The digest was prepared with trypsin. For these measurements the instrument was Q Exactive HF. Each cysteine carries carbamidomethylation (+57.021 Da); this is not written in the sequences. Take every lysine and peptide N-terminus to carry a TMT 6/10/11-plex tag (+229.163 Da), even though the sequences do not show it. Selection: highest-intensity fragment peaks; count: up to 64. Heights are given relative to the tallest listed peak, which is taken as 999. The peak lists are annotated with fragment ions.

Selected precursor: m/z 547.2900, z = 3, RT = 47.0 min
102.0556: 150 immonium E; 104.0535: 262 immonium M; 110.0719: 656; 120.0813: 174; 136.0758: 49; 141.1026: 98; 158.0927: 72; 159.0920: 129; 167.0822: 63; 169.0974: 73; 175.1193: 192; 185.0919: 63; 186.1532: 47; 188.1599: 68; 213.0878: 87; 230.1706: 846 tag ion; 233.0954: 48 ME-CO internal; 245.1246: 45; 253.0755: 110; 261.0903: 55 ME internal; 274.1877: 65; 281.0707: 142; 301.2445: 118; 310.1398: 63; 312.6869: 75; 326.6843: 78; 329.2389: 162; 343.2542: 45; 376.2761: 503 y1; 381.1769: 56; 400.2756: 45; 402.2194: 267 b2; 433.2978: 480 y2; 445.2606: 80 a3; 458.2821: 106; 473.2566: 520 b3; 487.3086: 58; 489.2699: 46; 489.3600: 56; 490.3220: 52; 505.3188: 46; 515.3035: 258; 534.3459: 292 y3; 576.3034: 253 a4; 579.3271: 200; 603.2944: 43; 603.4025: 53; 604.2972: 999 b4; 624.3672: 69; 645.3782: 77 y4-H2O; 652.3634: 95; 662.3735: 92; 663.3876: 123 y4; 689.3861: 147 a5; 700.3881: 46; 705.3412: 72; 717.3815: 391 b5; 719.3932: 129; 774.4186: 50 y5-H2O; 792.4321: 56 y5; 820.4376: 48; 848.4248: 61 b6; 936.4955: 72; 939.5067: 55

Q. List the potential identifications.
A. {"GDAMIMEETGK": "99%"}

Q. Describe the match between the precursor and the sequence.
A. The theoretical m/z is 547.2860, which gives an error of +7.2 ppm.

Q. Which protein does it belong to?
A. Proliferation-associated protein 2G4 (Pa2g4, P50580), residues 52 to 62.

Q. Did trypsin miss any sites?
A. No, none.

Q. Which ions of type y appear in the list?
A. y1, y2, y3, y4 and y5.